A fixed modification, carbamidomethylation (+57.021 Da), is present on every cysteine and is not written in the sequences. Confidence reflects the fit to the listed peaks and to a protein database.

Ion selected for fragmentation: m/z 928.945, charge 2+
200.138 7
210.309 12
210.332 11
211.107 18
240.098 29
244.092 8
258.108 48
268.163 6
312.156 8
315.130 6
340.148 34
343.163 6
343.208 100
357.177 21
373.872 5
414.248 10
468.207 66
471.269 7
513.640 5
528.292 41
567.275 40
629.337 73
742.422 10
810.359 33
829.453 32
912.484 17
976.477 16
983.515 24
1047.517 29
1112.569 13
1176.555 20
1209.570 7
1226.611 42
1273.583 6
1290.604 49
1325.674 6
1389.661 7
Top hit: (pyro)-QVEQVNEAM(ox)SITGGAPAR (0.99)
Modified residues: cyclisation to pyroglutamate on the N-terminus and oxidation on M9
Formula: C76H125N23O29S
Matched intensity: 91%
Bond coverage: 14 of 17
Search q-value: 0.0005
Neutral mass: 1855.875 Da
Order taken from the database: Q1-V2, P16-R18
Matched peaks: 343.208 [y3], 629.337 [y7], 468.207 [b4], 1290.604 [y13], 258.108 [internal EQ], 1226.611 [y13-CH4SO], 528.292 [y6], 567.275 [b5], 340.148 [b3], 810.359 [b7], 829.453 [y9], 1047.517 [y11], 240.098 [internal EQ-H2O], 357.177 [internal VEQ], 1176.555 [y12], 211.107 [b2], 912.484 [y10-CH4SO], 976.477 [y10], 1112.569 [y12-CH4SO], 414.248 [y4], 742.422 [y8], 312.156 [a3], 244.092 [internal NE], 1389.661 [y14], 471.269 [y5], 343.163 [internal VNE], 315.130 [internal NEA], 1325.674 [y14-CH4SO], 1273.583 [y13-NH3]

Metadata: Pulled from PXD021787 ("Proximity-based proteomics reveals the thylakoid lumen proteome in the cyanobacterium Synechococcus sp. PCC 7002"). Species listed for the study: Synechococcus sp. and Picosynechococcus sp. PCC 7002. Recorded for this sample: strain: PCC 7002; material: cells; medium: A+ medium, 37 °C, continuous light; treatment: biotin-phenol 2.5 mM 30 min then H2O2 10 mM 1 min (APEX2 labelling); extract: streptavidin enrichment of biotinylated proteins, on-bead trypsin digest. Proteolysis: trypsin. The mass spectrometer used for acquisition was Q Exactive HF-X. These are deconvoluted peaks, so an ion of higher charge, the precursor included, can appear at its 1+ m/z.